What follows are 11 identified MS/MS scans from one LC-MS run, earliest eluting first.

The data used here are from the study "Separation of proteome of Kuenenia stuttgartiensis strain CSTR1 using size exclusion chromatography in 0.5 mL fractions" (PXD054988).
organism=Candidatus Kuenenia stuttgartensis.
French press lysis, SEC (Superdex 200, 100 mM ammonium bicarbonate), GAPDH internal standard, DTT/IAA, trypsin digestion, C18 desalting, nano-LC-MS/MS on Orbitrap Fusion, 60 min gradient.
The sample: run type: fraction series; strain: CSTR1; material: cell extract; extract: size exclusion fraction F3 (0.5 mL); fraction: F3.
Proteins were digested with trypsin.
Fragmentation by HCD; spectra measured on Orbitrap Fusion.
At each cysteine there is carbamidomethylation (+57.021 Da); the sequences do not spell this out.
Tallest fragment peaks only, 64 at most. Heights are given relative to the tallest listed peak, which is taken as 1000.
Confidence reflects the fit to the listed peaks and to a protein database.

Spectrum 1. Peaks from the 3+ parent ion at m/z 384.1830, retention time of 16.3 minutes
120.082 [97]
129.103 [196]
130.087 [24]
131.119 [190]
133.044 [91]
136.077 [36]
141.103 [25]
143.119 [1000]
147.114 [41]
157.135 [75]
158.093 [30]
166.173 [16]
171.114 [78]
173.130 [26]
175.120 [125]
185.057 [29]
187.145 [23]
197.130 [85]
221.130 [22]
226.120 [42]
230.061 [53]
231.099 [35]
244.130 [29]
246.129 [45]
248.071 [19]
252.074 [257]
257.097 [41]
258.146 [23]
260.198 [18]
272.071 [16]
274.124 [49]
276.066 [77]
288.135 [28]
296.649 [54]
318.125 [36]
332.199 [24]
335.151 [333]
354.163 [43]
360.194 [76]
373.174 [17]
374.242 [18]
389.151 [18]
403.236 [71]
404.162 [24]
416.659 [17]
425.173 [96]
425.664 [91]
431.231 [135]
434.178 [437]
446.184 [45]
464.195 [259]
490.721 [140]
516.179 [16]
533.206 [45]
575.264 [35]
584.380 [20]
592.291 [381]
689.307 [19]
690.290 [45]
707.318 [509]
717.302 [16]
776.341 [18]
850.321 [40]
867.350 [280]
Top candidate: GILCDKECR [firm]
Monoisotopic mass: 1149.5271 Da | Cleavages seen: 7 of 8
Ions assigned:
133.044 → immonium C(cam)
143.119 → a2
158.093 → y1-NH3
171.114 → b2
175.120 → y1
244.130 → int DK
246.129 → int LC-CO
248.071 → int CD-CO
258.146 → int KE
274.124 → int LC
276.066 → int CD
288.135 → y4-NH3++
296.649 → y4++
318.125 → y2-NH3
335.151 → y2
354.163 → y5++
373.174 → int DKE
389.151 → int LCD
404.162 → int CDK
425.173 → y6-H2O++
425.664 → y6-NH3++
434.178 → y6++
446.184 → y3-H2O
464.195 → y3
490.721 → y7++
533.206 → int CDKE
575.264 → y4-NH3
592.291 → y4
689.307 → y5-H2O
690.290 → y5-NH3
707.318 → y5
850.321 → y6-NH3
867.350 → y6

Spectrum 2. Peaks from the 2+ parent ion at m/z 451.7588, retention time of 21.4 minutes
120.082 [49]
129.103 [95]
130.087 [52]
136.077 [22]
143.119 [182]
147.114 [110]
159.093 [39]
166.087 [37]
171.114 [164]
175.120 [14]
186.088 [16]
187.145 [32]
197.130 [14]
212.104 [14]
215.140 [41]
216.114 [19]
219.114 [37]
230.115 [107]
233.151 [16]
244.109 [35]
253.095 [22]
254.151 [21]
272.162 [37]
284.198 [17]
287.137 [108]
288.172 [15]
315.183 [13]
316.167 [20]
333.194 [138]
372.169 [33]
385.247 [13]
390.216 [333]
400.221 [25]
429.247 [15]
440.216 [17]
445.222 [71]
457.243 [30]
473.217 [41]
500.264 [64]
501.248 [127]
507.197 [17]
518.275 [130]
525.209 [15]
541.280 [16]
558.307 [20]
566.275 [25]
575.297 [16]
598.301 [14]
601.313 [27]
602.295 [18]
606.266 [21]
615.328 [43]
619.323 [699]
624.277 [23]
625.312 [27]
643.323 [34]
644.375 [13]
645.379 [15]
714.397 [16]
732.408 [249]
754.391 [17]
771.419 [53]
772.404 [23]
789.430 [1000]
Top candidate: LGITQGWK [firm]
Monoisotopic mass: 901.5022 Da | Cleavages seen: 7 of 7
Ions assigned:
129.103 → y1-H2O
130.087 → y1-NH3
143.119 → a2
147.114 → y1
159.093 → immonium W
171.114 → b2
186.088 → int QG
187.145 → int IT-CO
197.130 → int IT-H2O
212.104 → int TQ-H2O
215.140 → int IT
216.114 → int GW-CO
230.115 → int TQ
244.109 → int GW
254.151 → int GIT-H2O
272.162 → int GIT
284.198 → b3
287.137 → int TQG
315.183 → y2-H2O
316.167 → y2-NH3
333.194 → y2
372.169 → int QGW
385.247 → b4
390.216 → y3
400.221 → int GITQ
473.217 → int TQGW
500.264 → y4-H2O
501.248 → y4-NH3
518.275 → y4
601.313 → y5-H2O
602.295 → y5-NH3
619.323 → y5
714.397 → y6-H2O
732.408 → y6
771.419 → y7-H2O
772.404 → y7-NH3
789.430 → y7

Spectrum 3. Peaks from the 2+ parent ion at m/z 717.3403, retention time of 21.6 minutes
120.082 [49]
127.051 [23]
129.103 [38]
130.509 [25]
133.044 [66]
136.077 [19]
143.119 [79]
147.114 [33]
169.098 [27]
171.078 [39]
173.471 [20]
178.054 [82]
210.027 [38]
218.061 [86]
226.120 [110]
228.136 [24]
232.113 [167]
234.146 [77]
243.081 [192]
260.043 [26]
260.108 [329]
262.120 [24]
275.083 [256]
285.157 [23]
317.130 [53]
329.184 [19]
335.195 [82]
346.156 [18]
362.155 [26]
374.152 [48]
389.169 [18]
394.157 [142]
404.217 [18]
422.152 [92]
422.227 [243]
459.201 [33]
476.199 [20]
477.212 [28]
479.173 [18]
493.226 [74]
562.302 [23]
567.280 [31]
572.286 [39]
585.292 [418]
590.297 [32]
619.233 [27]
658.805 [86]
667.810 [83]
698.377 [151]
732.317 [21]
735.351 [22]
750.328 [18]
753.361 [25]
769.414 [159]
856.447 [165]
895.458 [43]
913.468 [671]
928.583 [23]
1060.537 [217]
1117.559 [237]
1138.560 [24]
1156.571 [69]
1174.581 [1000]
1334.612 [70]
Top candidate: VCGGFGSAIYSTSK [firm]
Monoisotopic mass: 1432.6657 Da | Cleavages seen: 13 of 13
Ions assigned:
120.082 → immonium F
129.103 → y1-H2O
133.044 → immonium C(cam)
136.077 → immonium Y
147.114 → y1
218.061 → int CG
232.113 → a2
234.146 → y2
260.108 → b2
262.120 → int GGF
275.083 → int CGG
317.130 → b3
329.184 → int GSAI
335.195 → y3
346.156 → a4
374.152 → b4
404.217 → y4-H2O
422.152 → int CGGF
422.227 → y4
567.280 → y5-H2O
585.292 → y5
658.805 → y13-H2O++
667.810 → y13++
698.377 → y6
769.414 → y7
856.447 → y8
895.458 → y9-H2O
913.468 → y9
1060.537 → y10
1117.559 → y11
1156.571 → y12-H2O
1174.581 → y12
1334.612 → y13

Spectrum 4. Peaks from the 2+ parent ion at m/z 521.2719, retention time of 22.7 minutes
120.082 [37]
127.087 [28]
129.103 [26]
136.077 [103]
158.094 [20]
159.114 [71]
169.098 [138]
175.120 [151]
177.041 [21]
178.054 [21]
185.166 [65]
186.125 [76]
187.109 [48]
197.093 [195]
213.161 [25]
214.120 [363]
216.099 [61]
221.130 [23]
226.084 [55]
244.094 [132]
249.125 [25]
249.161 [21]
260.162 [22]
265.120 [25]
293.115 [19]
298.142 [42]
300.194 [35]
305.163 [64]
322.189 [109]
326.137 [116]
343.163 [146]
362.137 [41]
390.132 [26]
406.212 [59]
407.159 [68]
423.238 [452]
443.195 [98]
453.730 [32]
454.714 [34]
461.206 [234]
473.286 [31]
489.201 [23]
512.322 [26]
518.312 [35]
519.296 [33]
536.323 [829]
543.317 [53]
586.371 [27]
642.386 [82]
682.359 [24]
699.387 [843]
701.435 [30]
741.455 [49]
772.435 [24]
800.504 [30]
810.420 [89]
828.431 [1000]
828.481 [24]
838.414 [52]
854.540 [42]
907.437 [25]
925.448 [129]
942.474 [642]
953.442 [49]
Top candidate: VNEYLTFR [firm]
Monoisotopic mass: 1040.5291 Da | Cleavages seen: 7 of 7
Ions assigned:
120.082 → immonium F
136.077 → immonium Y
158.094 → y1-NH3
175.120 → y1
186.125 → a2
197.093 → b2-NH3
214.120 → b2
216.099 → int NE-CO
221.130 → int TF-CO
226.084 → int NE-H2O
244.094 → int NE
249.125 → int TF
265.120 → int EY-CO
293.115 → int EY
305.163 → y2-NH3
322.189 → y2
326.137 → b3-NH3
343.163 → b3
406.212 → y3-NH3
407.159 → int NEY
423.238 → y3
489.201 → b4-NH3
518.312 → y4-H2O
519.296 → y4-NH3
536.323 → y4
682.359 → y5-NH3
699.387 → y5
810.420 → y6-H2O
828.431 → y6
925.448 → y7-NH3
942.474 → y7
Looks chimeric with: SVIVVGPELK (2+), giving b2 187.109, b3 300.194, y5 543.317, y6 642.386, y7 741.455, y8 854.540

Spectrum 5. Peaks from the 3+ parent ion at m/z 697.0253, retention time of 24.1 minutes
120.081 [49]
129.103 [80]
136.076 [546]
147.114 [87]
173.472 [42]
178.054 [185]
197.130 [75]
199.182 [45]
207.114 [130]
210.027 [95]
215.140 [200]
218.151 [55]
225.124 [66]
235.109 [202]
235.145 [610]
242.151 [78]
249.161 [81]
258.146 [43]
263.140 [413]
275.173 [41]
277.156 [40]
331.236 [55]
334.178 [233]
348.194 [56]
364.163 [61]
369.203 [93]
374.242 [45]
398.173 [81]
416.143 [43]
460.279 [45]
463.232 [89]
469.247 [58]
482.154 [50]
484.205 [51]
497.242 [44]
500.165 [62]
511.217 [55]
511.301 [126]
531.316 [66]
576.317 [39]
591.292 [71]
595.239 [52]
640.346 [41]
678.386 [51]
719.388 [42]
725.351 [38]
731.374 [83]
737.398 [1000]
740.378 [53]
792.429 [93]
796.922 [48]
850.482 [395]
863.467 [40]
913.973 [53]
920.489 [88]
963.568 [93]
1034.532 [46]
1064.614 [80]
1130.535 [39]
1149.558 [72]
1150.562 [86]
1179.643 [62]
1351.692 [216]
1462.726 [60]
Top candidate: VYAYIQGDDTILPEHVQK [firm]
Monoisotopic mass: 2088.0528 Da | Cleavages seen: 15 of 17
Ions assigned:
129.103 → y1-H2O
136.076 → immonium Y
147.114 → y1
197.130 → int TI-H2O
207.114 → int YA-CO
215.140 → int TI
235.109 → int YA
235.145 → a2
242.151 → int IQ
249.161 → int YI-CO
258.146 → y2-NH3
263.140 → b2
275.173 → y2
277.156 → int YI
334.178 → b3
348.194 → int AYI
364.163 → int PEH
369.203 → y6++
374.242 → y3
398.173 → int YAY
416.143 → int QGDD
463.232 → int PEHV
469.247 → a4
497.242 → b4
511.301 → y4
591.292 → int PEHVQ
640.346 → y5
719.388 → y6-H2O
731.374 → y13-H2O++
737.398 → y6
740.378 → y13++
796.922 → y14++
850.482 → y7
913.973 → y16++
963.568 → y8
1064.614 → y9
1179.643 → y10
1351.692 → y12
1462.726 → y13-NH3
Looks chimeric with: ELDNGANFAELAK (2+), giving y2 218.151, y3 331.236, y4 460.279, y5 531.316, y6 678.386, y7 792.429, y8 863.467, y9 920.489, y10 1034.532, y11 1149.558

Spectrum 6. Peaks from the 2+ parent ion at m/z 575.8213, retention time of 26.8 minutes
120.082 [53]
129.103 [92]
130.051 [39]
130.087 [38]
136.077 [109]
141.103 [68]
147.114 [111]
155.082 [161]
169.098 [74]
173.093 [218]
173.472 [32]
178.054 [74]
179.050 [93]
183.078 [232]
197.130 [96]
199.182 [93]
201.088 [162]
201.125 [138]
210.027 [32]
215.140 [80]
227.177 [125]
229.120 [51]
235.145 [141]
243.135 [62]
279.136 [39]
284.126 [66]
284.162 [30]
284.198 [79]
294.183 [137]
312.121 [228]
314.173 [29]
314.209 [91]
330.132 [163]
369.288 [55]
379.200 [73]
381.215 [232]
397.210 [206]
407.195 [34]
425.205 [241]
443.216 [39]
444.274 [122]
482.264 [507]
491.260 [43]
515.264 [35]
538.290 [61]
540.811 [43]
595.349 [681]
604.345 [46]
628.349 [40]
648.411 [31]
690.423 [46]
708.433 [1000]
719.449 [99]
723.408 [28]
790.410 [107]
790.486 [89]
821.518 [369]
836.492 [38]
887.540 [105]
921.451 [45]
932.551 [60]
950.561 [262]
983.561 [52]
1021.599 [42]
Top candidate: EAEILLTSFK [firm]
Monoisotopic mass: 1149.6281 Da | Cleavages seen: 9 of 9
Ions assigned:
120.082 → immonium F
129.103 → y1-H2O
130.087 → y1-NH3
147.114 → y1
173.093 → a2
183.078 → b2-H2O
197.130 → int LT-H2O
199.182 → int IL-CO
201.088 → b2
215.140 → int LT
227.177 → int IL
243.135 → int EI
294.183 → y2
312.121 → b3-H2O
314.173 → int AEI
330.132 → b3
381.215 → y3
425.205 → b4-H2O
443.216 → b4
482.264 → y4
538.290 → b5-H2O
595.349 → y5
690.423 → y6-H2O
708.433 → y6
821.518 → y7
932.551 → y8-H2O
950.561 → y8
1021.599 → y9
Looks chimeric with: YVPAAAGFLIK (2+), giving y6 648.411, y7 719.449, y8 790.486, y9 887.540

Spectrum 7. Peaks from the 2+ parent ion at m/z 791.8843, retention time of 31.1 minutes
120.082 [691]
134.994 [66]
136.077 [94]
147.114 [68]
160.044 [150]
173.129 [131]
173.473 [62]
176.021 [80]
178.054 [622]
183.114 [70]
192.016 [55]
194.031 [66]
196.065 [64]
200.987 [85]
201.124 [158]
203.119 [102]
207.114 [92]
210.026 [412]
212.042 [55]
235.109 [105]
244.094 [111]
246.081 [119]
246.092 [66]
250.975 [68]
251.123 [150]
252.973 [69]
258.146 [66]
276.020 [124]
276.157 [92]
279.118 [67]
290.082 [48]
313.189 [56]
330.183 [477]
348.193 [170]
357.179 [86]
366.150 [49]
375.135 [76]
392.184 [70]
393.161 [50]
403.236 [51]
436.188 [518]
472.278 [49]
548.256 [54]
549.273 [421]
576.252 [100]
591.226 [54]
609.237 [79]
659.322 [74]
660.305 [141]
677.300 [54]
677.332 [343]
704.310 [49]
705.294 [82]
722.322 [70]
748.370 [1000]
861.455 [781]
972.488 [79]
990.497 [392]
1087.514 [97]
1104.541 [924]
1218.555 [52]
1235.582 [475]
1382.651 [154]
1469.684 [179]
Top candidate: ISFMNELAQLCEK [firm]
Monoisotopic mass: 1581.7531 Da | Cleavages seen: 12 of 12
Ions assigned:
120.082 → immonium F
147.114 → y1
173.129 → a2
183.114 → b2-H2O
201.124 → b2
207.114 → int SF-CO
235.109 → int SF
244.094 → int NE
246.092 → int MN
251.123 → int FM-CO
258.146 → y2-H2O
276.157 → y2
279.118 → int FM
290.082 → int CE
313.189 → int LAQ
330.183 → b3-H2O
348.193 → b3
357.179 → int NEL
366.150 → int SFM
375.135 → int MNE
393.161 → int FMN
436.188 → y3
549.273 → y4
576.252 → b5-NH3
659.322 → y5-H2O
660.305 → y5-NH3
677.332 → y5
704.310 → b6-H2O
705.294 → b6-NH3
722.322 → b6
748.370 → y6
861.455 → y7
972.488 → y8-H2O
990.497 → y8
1087.514 → y9-NH3
1104.541 → y9
1218.555 → y10-NH3
1235.582 → y10
1382.651 → y11
1469.684 → y12

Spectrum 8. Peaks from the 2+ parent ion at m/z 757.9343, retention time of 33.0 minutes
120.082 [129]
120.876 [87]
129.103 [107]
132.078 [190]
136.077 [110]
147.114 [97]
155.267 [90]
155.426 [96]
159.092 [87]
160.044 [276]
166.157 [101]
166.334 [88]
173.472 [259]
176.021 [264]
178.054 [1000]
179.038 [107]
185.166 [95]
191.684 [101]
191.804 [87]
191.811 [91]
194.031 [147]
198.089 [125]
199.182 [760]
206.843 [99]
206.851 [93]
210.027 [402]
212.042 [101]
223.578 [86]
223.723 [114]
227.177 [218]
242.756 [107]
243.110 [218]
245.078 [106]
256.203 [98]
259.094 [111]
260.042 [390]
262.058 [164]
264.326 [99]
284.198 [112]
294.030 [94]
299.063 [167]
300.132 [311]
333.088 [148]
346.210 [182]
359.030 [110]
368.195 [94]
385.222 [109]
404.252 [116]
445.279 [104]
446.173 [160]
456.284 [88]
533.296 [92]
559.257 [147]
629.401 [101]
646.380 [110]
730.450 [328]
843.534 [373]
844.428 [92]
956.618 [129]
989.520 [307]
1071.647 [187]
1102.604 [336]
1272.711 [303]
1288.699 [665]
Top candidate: IIGCDIITALVAQK [firm]
Monoisotopic mass: 1513.8538 Da | Cleavages seen: 10 of 13
Ions assigned:
129.103 → y1-H2O
147.114 → y1
199.182 → a2
227.177 → b2
256.203 → a3
284.198 → b3
333.088 → int GCD
346.210 → y3
445.279 → y4
446.173 → int IGCD
559.257 → b5
629.401 → y6
730.450 → y7
843.534 → y8
956.618 → y9
1071.647 → y10
1288.699 → y12

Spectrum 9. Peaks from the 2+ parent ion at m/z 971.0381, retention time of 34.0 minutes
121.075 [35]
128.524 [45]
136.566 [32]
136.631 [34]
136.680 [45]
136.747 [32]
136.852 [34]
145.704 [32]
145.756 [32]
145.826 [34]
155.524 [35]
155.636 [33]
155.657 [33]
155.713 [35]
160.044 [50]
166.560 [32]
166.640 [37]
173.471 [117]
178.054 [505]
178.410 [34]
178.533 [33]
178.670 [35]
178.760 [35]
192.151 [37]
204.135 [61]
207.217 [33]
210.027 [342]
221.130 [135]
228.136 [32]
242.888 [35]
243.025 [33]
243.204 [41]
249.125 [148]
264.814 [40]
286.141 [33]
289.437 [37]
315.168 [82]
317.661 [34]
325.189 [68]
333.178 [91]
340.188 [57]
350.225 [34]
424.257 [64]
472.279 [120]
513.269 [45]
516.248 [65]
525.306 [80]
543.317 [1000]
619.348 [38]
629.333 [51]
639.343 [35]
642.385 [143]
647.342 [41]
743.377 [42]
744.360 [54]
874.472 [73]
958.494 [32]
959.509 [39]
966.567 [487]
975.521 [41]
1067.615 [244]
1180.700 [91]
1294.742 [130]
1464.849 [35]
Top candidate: TFLDGLNLTPNIVPIEGK [firm]
Monoisotopic mass: 1940.0619 Da | Cleavages seen: 10 of 17
Ions assigned:
204.135 → y2
221.130 → a2
228.136 → int LN
249.125 → b2
286.141 → int LDG
315.168 → y3-H2O
325.189 → int PNI
333.178 → y3
340.188 → int PIE
424.257 → int PNIV
516.248 → b5-H2O
525.306 → y5-H2O
543.317 → y5
619.348 → a6
629.333 → b6-H2O
642.385 → y6
647.342 → b6
743.377 → b7-H2O
744.360 → b7-NH3
874.472 → b8
958.494 → b9-NH3
966.567 → y9
975.521 → b9
1067.615 → y10
1180.700 → y11
1294.742 → y12
1464.849 → y14

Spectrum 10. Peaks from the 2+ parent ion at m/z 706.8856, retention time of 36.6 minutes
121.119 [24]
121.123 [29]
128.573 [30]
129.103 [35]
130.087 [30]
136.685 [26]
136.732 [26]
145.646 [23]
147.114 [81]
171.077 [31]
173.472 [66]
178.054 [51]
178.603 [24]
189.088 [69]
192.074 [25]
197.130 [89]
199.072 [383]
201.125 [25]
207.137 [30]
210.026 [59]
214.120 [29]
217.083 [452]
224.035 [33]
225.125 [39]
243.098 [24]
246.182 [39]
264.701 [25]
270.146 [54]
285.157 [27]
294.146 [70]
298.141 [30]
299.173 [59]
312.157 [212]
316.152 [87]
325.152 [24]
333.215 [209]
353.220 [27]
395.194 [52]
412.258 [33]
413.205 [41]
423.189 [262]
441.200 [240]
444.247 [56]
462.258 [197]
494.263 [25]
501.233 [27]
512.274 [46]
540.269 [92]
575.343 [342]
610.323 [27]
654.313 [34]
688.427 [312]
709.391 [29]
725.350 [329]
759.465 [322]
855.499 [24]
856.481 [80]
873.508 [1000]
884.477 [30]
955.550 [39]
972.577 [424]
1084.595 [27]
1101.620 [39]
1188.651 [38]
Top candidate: (pyro)-QISEVNALLESVK [firm]
Monoisotopic mass: 1411.7559 Da | Cleavages seen: 11 of 12
Ions assigned:
129.103 → y1-H2O
130.087 → y1-NH3
147.114 → y1
189.088 → int SE-CO
197.130 → a2
199.072 → int SE-H2O
201.125 → int IS
214.120 → int VN
217.083 → int SE
225.125 → b2
246.182 → y2
285.157 → int VNA
294.146 → b3-H2O
298.141 → int SEV-H2O
299.173 → int NAL
312.157 → b3
316.152 → int SEV
333.215 → y3
412.258 → int NALL
413.205 → a4
423.189 → b4-H2O
441.200 → b4
444.247 → y4-H2O
462.258 → y4
512.274 → a5
540.269 → b5
575.343 → y5
654.313 → b6
688.427 → y6
725.350 → b7
759.465 → y7
855.499 → y8-H2O
856.481 → y8-NH3
873.508 → y8
955.550 → y9-NH3
972.577 → y9
1084.595 → y10-NH3
1101.620 → y10
1188.651 → y11

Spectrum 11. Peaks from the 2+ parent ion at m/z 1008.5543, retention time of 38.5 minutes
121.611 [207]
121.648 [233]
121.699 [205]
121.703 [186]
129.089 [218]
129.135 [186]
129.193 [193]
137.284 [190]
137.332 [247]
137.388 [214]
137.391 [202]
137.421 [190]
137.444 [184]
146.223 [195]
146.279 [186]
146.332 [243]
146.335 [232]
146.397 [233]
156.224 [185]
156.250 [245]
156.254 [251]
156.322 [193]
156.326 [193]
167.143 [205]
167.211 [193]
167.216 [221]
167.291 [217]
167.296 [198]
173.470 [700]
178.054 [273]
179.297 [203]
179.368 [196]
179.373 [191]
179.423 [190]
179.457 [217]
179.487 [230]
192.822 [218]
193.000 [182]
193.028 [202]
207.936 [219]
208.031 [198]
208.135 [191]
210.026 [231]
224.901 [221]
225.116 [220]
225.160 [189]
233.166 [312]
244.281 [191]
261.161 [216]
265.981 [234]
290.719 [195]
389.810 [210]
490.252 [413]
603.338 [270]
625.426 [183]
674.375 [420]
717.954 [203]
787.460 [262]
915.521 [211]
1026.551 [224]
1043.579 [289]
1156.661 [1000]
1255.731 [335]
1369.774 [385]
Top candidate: IFGTDLNVLQQLALDVEK [firm]
Monoisotopic mass: 2015.0939 Da | Cleavages seen: 10 of 17
Ions assigned:
233.166 → a2
261.161 → b2
490.252 → y4
603.338 → y5
674.375 → y6
787.460 → y7
915.521 → y8
1026.551 → y9-NH3
1043.579 → y9
1156.661 → y10
1255.731 → y11
1369.774 → y12